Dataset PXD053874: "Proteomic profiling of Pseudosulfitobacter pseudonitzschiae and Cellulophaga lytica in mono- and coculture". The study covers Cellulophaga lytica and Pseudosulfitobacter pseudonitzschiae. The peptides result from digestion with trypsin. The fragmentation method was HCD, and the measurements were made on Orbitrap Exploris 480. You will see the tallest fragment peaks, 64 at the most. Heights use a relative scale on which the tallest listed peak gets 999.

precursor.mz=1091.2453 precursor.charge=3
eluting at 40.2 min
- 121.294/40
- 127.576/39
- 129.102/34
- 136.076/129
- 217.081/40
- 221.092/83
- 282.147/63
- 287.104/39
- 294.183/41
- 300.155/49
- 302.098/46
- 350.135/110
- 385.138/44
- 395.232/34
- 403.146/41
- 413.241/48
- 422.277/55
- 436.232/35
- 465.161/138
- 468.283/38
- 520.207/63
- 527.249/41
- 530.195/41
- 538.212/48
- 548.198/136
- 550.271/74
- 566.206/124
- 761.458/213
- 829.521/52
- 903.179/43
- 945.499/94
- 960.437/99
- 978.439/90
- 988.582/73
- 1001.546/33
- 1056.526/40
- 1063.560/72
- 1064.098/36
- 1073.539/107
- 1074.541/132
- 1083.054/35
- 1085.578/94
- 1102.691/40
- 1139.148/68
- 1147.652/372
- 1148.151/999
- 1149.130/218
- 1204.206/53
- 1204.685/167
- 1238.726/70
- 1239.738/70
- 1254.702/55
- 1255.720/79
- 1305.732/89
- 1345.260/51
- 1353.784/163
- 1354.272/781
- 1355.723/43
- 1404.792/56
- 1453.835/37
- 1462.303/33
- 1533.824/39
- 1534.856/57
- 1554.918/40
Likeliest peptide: YGEDTPTTLPATQETLTTLHINIPLEKFK
Est. probability: 0.90
Bonds covered: 11 of 28
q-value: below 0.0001
Taxon: Cellulophaga lytica
Measured neutral mass: 3270.714 Da
Order not shown by the fragments: Y1-G2, P6-T7, T8-L9, P10-L19, H20-I21, N22-I23, P24-E26, F28-K29
Marked peaks: 294.183 -> y2+ | 422.277 -> y3+ | 761.458 -> y6+ | 988.582 -> y8+ | 1238.726 -> y10+ | 1147.652 -> y20++ | 1254.702 -> y22++ | 221.092 -> b2+ | 350.135 -> b3+ | 465.161 -> b4+ | 566.206 -> b5+ | 978.439 -> b9+ | 129.102 -> y1-H2O+ | 1139.148 -> y20-NH3++ | 1345.260 -> y24-NH3++ | 548.198 -> b5-H2O+ | 960.437 -> b9-H2O+ | 538.212 -> a5+ | 1085.578 -> precursor-NH3+++ | 282.147 -> TPT-H2O internal | 300.155 -> TPT internal | 302.098 -> GED internal | 403.146 -> GEDT internal | 413.241 -> PTTL internal | 468.283 -> PLEK internal | 527.249 -> PATQE internal | 136.076 -> Imm-Y | 1148.151 -> y20++ M+1 | 1239.738 -> y10+ M+1